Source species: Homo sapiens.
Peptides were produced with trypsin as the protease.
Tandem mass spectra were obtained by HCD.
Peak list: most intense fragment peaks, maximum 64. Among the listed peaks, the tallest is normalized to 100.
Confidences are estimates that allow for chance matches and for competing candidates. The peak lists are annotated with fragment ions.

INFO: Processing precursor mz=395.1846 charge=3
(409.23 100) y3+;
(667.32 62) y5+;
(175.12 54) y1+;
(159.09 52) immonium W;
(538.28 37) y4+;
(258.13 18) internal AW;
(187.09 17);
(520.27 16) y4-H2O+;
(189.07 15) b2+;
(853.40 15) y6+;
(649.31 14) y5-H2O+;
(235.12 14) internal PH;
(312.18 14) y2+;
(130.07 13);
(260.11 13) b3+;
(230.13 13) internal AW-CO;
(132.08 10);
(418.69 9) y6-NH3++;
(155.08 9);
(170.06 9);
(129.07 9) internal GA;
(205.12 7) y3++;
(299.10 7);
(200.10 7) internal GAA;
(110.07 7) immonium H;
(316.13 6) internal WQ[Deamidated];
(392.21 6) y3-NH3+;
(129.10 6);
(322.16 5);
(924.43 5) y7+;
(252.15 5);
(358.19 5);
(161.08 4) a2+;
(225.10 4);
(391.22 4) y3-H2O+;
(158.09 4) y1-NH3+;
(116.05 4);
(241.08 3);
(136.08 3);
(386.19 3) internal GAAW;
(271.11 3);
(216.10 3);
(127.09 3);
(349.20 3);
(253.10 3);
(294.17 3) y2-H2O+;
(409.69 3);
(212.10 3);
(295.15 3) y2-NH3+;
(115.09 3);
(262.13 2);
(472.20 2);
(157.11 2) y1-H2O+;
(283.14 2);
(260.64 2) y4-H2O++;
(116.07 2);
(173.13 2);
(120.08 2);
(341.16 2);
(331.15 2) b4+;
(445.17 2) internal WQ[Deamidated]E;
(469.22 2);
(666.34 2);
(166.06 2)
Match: MGAAWQ[Deamidated]EPHR
Posterior probability: 99%
Runners-up: none
Modifications: deamidation on Q6; Chemical formula: C51H74N16O15S; Theoretical neutral mass: 1182.5240 Da; Bond coverage: 8 of 9; Protein match: Zinc finger protein 324B (ZNF324B, Q6AW86); Taxon: Homo sapiens; Order not fixed by the main ion series: M1-G2